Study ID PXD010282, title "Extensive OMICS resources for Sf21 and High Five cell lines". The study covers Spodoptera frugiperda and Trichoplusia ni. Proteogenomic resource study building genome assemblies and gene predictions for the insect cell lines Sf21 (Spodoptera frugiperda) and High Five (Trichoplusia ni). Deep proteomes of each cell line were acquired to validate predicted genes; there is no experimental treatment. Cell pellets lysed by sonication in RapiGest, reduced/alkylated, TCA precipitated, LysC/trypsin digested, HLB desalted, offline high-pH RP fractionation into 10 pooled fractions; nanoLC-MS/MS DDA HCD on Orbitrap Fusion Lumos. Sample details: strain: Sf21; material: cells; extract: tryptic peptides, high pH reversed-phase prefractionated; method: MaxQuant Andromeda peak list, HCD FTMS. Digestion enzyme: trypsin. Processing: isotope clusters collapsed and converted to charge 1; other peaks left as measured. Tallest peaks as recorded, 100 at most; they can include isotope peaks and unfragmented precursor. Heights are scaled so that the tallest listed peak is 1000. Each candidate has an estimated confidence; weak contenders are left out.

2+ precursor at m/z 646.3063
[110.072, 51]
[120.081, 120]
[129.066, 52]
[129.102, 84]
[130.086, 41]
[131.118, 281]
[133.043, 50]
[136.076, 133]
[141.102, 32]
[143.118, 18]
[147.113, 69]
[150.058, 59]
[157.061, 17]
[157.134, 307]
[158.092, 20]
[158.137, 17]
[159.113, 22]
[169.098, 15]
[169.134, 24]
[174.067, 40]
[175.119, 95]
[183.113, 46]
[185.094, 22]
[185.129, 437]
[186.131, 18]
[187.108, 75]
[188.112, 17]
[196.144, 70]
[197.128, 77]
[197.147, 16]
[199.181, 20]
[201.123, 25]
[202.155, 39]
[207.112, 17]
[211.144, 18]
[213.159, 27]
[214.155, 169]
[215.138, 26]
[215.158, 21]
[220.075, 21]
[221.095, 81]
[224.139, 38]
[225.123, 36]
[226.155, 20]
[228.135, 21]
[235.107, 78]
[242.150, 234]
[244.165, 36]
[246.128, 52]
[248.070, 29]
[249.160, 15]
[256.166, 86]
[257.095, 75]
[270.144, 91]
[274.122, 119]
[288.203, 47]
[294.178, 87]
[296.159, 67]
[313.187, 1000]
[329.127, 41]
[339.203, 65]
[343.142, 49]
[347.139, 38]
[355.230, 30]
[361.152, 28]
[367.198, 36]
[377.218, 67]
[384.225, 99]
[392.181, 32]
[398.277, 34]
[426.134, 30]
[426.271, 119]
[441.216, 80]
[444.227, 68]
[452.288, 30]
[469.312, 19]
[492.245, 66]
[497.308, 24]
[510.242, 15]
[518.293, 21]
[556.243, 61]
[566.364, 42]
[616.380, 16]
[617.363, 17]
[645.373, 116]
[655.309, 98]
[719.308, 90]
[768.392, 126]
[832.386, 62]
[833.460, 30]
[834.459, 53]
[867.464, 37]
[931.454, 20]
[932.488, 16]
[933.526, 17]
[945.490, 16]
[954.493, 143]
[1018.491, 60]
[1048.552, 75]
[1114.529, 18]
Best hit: LC[Carbamidomethyl]SVLYDM[Oxidation]FK
P(correct): 0.85
Could also be: LC[Carbamidomethyl]SVIYDMYK (prob. 0.15)
The evidence is split between these peptides.
PTMs: carbamidomethylation on C2 and oxidation on M8
Elemental formula: C58H90N12O17S2
Calculated monoisotopic mass: 1290.5988 Da
Precursor mass error: -0.6 ppm
Stretches of unproven order: L1-C2
Identified fragments, assuming the first: y1 = 147.113; y2 = 294.178; y3 = 441.216; y4 = 556.243; y5 = 719.308; y6 = 832.386; y7 = 931.454; y8 = 1018.491; b2 = 274.122; b3 = 361.152; y1-H2O = 129.102; y1-NH3 = 130.086; y3-CH4SO = 377.218; y4-CH4SO = 492.245; y5-CH4SO = 655.309; y6-CH4SO = 768.392; y7-CH4SO = 867.464; y8-CH4SO = 954.493; y9-CH4SO = 1114.529; b3-H2O = 343.142; a2 = 246.128; F immonium = 120.081; C(cam) immonium = 133.043; Y immonium = 136.076